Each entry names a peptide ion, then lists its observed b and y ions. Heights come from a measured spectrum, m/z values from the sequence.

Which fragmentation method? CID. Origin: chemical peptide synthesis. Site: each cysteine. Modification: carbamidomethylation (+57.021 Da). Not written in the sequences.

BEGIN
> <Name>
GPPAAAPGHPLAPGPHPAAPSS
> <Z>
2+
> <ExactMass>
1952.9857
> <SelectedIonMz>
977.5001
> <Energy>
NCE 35
Peak|mass/charge|int|annotation
1|290.135|10|y3
2|323.171|30|b4
3|394.208|90|b5
4|465.246|200|b6
5|529.262|100|y6
6|562.298|30|b7
7|596.317|10|b14^2
8|599.814|20|y13^2
9|619.320|30|b8
10|668.344|40|y14^2
11|696.855|30|y15^2
12|713.373|30|b16^2
13|745.381|270|y16^2
14|756.379|380|b9
15|761.899|30|b17^2
16|763.373|40|y8
17|780.900|230|y17^2
18|797.418|310|b18^2
19|816.418|120|y18^2
20|820.395|30|y9
21|832.936|999|b19^2
22|851.937|50|y19^2
23|881.463|50|b20^2
24|900.463|200|y20^2
25|917.448|460|y10
26|924.979|200|b21^2
27|948.989|50|y21^2
28|966.516|70|b11
29|988.485|70|y11
30|1037.553|330|b12
31|1101.569|20|y12
32|1134.605|20|b13
33|1198.621|629|y13
34|1335.680|110|y14
35|1392.702|90|y15
36|1425.739|290|b16
37|1489.755|659|y16
38|1560.792|80|y17
39|1593.828|10|b18
40|1631.829|30|y18
41|1664.866|20|b19
42|1702.866|70|y19
43|1799.919|50|y20
END

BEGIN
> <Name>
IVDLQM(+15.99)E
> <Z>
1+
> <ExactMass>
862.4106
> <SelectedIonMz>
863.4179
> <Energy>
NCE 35
Peak|mass/charge|int|annotation
1|295.096|150|y2
2|328.187|120|b3
3|423.154|440|y3
4|441.271|130|b4
5|536.238|140|y4
6|569.329|899|b5
7|651.265|709|y5
8|716.365|999|b6
9|750.334|100|y6
END

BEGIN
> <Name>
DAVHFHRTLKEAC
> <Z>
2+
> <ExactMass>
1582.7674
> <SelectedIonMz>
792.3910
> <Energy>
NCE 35
Peak|mass/charge|int|annotation
1|361.181|30|y6^2
2|379.128|20|y3
3|423.199|140|b4
4|482.741|40|b8^2
5|507.223|150|y4
6|539.283|80|b9^2
7|570.267|170|b5
8|581.295|40|y9^2
9|603.331|400|b10^2
10|620.307|40|y5
11|649.825|360|y10^2
12|667.852|240|b11^2
13|699.359|150|y11^2
14|703.370|999|b12^2
15|707.326|100|b6
16|721.355|70|y6
17|734.878|709|y12^2
18|863.427|100|b7
19|877.456|220|y7
20|964.475|40|b8
21|1014.515|420|y8
22|1077.559|180|b9
23|1161.583|280|y9
24|1205.654|120|b10
25|1298.642|60|y10
26|1334.696|10|b11
27|1405.734|20|b12
END

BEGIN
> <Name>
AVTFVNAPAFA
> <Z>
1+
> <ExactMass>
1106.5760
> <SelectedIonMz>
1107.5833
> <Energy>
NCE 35
Peak|mass/charge|int|annotation
1|405.213|130|y4
2|419.229|10|b4
3|476.250|70|y5
4|518.297|30|b5
5|590.293|120|y6
6|632.340|50|b6
7|689.362|40|y7
8|703.377|989|b7
9|800.430|30|b8
10|836.430|80|y8
11|871.467|150|b9
12|937.478|60|y9
13|1018.536|999|b10
END

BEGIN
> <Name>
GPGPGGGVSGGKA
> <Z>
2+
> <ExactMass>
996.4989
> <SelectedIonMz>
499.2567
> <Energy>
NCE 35
Peak|mass/charge|int|annotation
1|155.081|100|b2
2|212.103|175|b3
3|218.150|37|y2
4|275.171|50|y3
5|309.156|50|b4
6|332.193|175|y4
7|366.177|200|b5
8|393.709|874|y10^2
9|419.225|500|y5
10|422.220|999|y11^2
11|423.199|512|b6
12|454.733|150|b12^2
13|470.746|537|y12^2
14|480.220|75|b7
15|518.293|75|y6
16|575.315|225|y7
17|579.289|250|b8
18|632.336|375|y8
19|666.321|137|b9
20|689.358|387|y9
21|723.342|87|b10
22|780.363|262|b11
23|786.410|575|y10
24|843.432|787|y11
25|908.458|25|b12
END

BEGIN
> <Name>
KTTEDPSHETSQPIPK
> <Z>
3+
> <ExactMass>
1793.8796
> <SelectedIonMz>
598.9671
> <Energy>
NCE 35
Peak|mass/charge|int|annotation
1|227.655|10|y4^2
2|230.150|10|b2
3|244.166|250|y2
4|357.250|10|y3
5|448.709|60|b8^2
6|454.302|60|y4
7|460.240|30|b4
8|513.230|110|b9^2
9|518.775|170|y9^2
10|562.291|110|y10^2
11|563.754|90|b10^2
12|575.267|589|b5
13|582.361|20|y5
14|607.270|10|b11^2
15|610.817|999|y11^2
16|668.331|110|y12^2
17|669.393|80|y6
18|671.299|180|b12^2
19|672.320|20|b6
20|719.826|110|b13^2
21|732.852|40|y13^2
22|759.352|70|b7
23|770.441|220|y7
24|776.368|539|b14^2
25|783.376|300|y14^2
26|824.894|180|b15^2
27|833.900|949|y15^2
28|896.411|20|b8
29|899.483|170|y8
30|1036.542|10|y9
31|1213.533|20|b11
32|1220.627|10|y11
33|1341.592|10|b12
END

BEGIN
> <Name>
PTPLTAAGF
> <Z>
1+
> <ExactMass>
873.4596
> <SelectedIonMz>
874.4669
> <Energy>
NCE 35
Peak|mass/charge|int|annotation
1|294.145|60|y3
2|365.182|50|y4
3|409.245|90|b4
4|466.230|60|y5
5|510.292|80|b5
6|581.329|180|b6
7|652.366|589|b7
8|676.366|999|y7
9|709.388|340|b8
10|777.414|30|y8
END

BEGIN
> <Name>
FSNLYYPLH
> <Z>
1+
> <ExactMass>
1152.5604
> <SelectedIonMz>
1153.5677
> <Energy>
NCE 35
Peak|mass/charge|int|annotation
1|366.214|999|y3
2|462.235|50|b4
3|529.277|819|y4
4|625.298|150|b5
5|692.340|200|y5
6|788.361|460|b6
7|805.424|170|y6
8|885.414|110|b7
9|919.467|170|y7
10|998.498|609|b8
11|1006.499|60|y8
END

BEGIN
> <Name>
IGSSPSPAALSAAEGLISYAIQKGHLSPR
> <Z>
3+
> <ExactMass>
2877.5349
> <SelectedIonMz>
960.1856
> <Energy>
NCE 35
Peak|mass/charge|int|annotation
1|345.177|20|b4
2|359.204|20|y3
3|442.230|10|b5
4|472.288|20|y4
5|529.262|30|b6
6|609.347|20|y5
7|666.368|60|y6
8|678.873|30|y12^2
9|697.352|20|b8
10|735.415|30|y13^2
11|768.389|20|b9
12|794.463|40|y7
13|820.468|90|y15^2
14|881.473|40|b10
15|884.989|40|y16^2
16|920.507|110|y17^2
17|922.522|100|y8
18|999.542|290|y19^2
19|1035.606|30|y9
20|1039.542|20|b12
21|1056.084|230|y20^2
22|1091.603|190|y21^2
23|1106.643|70|y10
24|1110.579|30|b13
25|1127.121|50|y22^2
26|1135.605|20|b24^2
27|1175.647|739|y23^2
28|1204.134|40|b25^2
29|1219.164|210|y24^2
30|1239.622|20|b14
31|1260.677|40|b26^2
32|1267.690|999|y25^2
33|1296.643|20|b15
34|1304.193|20|b27^2
35|1311.206|50|y26^2
36|1352.719|10|b28^2
37|1354.722|40|y27^2
38|1356.738|40|y12
39|1383.233|50|y28^2
40|1469.822|10|y13
END

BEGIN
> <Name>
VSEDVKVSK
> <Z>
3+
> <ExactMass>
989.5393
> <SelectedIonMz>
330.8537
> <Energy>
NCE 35
Peak|mass/charge|int|annotation
1|187.108|60|b2
2|280.692|749|y5^2
3|402.727|190|y7^2
4|431.177|220|b4
5|446.243|999|y8^2
END

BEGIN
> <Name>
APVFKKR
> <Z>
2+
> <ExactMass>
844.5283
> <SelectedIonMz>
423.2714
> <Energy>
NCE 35
Peak|mass/charge|int|annotation
1|169.097|130|b2
2|175.119|140|y1
3|268.166|70|b3
4|289.692|30|y4^2
5|303.214|110|y2
6|339.227|260|y5^2
7|387.753|999|y6^2
8|415.234|300|b4
9|431.309|130|y3
10|543.329|60|b5
11|578.377|470|y4
12|671.424|90|b6
13|677.446|260|y5
14|774.498|20|y6
END

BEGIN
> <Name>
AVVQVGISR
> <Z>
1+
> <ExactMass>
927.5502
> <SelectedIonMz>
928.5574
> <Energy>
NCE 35
Peak|mass/charge|int|annotation
1|270.181|130|b3
2|375.235|70|y3
3|398.240|999|b4
4|432.257|460|y4
5|497.308|769|b5
6|531.325|799|y5
7|554.330|809|b6
8|659.383|569|y6
9|667.414|609|b7
10|754.446|80|b8
11|758.452|559|y7
END

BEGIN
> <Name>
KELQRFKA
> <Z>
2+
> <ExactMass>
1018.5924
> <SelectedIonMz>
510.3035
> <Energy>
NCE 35
Peak|mass/charge|int|annotation
1|218.150|20|y2
2|258.145|20|b2
3|365.218|20|y3
4|371.229|30|b3
5|381.735|20|y6^2
6|401.732|20|b6^2
7|446.256|140|y7^2
8|465.780|999|b7^2
9|521.319|50|y4
10|649.378|70|y5
11|655.389|30|b5
12|762.462|290|y6
13|802.457|120|b6
14|891.505|240|y7
END